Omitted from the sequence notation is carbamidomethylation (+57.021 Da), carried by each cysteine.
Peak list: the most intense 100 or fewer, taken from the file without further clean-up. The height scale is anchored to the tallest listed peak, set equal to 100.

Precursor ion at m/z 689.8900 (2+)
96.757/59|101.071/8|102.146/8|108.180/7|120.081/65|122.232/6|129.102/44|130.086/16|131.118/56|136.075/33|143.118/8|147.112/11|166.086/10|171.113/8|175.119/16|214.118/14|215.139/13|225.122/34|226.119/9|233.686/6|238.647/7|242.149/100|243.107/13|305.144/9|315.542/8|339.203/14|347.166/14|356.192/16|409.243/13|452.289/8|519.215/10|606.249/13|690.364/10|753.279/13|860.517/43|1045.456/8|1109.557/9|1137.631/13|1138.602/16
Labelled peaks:
147.11,y1
409.24,y3
860.52,y7
1137.63,y9
242.15,b2
356.19,b3
129.10,y1-H2O
130.09,y1-NH3
225.12,b2-NH3
339.20,int PQL
452.29,int PQLI
101.07,imm. Q
136.08,imm. Y
ID: IQNYPQLIVYK
Confidence: firm, 99%
Monoisotopic mass: 1377.7656 Da
Precursor error: -0.1 ppm
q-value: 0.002
Precursor neutral mass: 1377.765 Da

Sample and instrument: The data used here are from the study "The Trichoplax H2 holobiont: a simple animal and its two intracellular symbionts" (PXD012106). The sample was taken from Trichoplax sp. H2. Recorded for this sample: material: whole animals. Digestion enzyme: trypsin. The mass spectrometer used was Q Exactive, with HCD as the fragmentation method.